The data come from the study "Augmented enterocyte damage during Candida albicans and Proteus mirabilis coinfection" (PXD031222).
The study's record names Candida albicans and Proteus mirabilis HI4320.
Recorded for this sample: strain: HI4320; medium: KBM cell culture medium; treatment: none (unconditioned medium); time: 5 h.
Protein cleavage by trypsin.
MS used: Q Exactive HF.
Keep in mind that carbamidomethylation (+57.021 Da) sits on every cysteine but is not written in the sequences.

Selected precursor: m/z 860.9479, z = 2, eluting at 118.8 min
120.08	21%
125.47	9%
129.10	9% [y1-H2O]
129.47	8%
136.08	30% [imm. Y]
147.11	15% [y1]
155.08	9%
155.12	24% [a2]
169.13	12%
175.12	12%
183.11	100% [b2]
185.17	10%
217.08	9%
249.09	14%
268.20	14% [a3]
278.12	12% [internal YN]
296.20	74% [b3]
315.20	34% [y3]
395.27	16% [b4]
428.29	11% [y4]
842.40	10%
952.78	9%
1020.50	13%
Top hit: [Delta:H(2)C(2)]-VGIVYNYANASDLPAK, probability 40%
Observed mass: 1719.881 Da